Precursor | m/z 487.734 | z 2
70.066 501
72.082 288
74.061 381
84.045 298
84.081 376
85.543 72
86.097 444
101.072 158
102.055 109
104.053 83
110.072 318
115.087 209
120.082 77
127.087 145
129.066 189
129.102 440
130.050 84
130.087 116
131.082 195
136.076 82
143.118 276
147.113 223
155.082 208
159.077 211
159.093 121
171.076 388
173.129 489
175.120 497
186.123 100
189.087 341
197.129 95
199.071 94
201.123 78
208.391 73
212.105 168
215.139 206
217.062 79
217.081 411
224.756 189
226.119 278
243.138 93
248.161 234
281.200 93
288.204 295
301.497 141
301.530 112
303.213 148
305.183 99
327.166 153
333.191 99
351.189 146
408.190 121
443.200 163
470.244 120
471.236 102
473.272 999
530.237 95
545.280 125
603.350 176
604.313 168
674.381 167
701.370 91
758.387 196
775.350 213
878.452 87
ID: TDGPMPQTK
Assignment confidence: confident, 99%
Next best: nothing close
Calculated mass: 973.4539 Da
Cleavages seen: 6 of 8
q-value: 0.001
Source protein: Elongation factor Tu (tuf, A0ABY6ICY7)
Fragment matches:
mz,ion
70.066,imm(P)
74.061,a_1
84.045,imm(Q-NH3)
84.081,imm(K-NH3)
101.072,imm(Q)
104.053,imm(M)
129.102,y_1-H2O
130.087,y_1-NH3
147.113,y_1
189.087,a_2
199.071,b_2-H2O
217.081,b_2
248.161,y_2
327.166,int(PQT)
351.189,y_6++
473.272,y_4
604.313,y_5
701.370,y_6
758.387,y_7

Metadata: Species sampled: Streptomyces peucetius subsp. caesius. Protease used: trypsin. Fragmentation was carried out by HCD, with Q Exactive HF as the instrument.